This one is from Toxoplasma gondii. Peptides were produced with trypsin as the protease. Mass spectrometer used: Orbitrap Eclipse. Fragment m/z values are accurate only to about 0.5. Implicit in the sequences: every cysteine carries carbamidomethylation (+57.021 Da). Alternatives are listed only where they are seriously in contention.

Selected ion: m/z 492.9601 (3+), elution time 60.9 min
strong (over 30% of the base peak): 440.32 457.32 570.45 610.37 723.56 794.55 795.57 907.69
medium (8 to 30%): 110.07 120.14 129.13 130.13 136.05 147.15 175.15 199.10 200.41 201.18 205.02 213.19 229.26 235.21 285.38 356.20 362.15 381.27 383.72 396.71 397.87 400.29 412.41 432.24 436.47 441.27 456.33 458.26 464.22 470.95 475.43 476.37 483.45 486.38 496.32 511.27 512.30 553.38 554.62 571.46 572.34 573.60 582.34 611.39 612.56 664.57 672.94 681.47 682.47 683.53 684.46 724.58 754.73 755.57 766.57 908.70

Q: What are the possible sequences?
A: RQPEVLALLGPQR (99%)

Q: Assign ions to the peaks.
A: y1 = 175.15 | y3 = 400.29 | y4 = 457.32 | y4^2+ = 229.26 | y5 = 570.45 | y6 = 683.53 | b5 = 610.37 | b6 = 723.56 | b7 = 794.55 | b7^2+ = 397.87 | b8 = 907.69 | y4-NH3 = 440.32 | y5-NH3 = 553.38 | b4 or b9^2+ = 511.27 | y4-NH3 M+1 = 441.27 | y4 M+1 = 458.26 | y5 M+1 = 571.46 | b5 M+1 = 611.39 | y6 M+1 = 684.46 | b6 M+1 = 724.58 | b7 M+1 = 795.57 | b8 M+1 = 908.70

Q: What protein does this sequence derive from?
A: Lipase maturation factor 2 (TGME49_222410, A0A125YYE1), residues 602 to 614.

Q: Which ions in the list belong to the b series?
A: b5, b6, b7 and b8.

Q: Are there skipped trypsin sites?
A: The enzyme failed to cut after R1, giving a count of 1.